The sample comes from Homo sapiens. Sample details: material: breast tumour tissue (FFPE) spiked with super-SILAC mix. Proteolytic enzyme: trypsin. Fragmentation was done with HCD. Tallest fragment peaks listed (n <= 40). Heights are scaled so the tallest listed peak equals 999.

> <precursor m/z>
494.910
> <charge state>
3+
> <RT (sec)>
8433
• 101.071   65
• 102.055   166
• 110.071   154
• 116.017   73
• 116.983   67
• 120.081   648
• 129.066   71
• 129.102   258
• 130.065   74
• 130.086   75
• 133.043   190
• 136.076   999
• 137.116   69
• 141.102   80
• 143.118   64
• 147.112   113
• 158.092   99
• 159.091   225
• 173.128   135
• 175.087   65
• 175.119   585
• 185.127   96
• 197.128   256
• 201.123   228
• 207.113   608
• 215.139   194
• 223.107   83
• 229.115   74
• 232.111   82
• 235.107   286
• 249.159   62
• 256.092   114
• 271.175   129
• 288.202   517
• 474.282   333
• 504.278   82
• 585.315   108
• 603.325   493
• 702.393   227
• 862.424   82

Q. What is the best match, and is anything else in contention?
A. AYLDGTC[Carbamidomethyl]VEWLR [very high]

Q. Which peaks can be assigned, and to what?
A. {"102.055": "imm(E)", "133.043": "imm(C(cam))", "136.076": "imm(Y)", "158.092": "y1-NH3", "159.091": "imm(W)", "175.119": "y1", "207.113": "a2", "235.107": "b2", "271.175": "y2-NH3", "288.202": "y2", "474.282": "y3", "585.315": "y4-H2O", "603.325": "y4", "702.393": "y5", "862.424": "y6"}

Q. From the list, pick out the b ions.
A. b2.

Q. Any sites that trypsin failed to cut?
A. None present.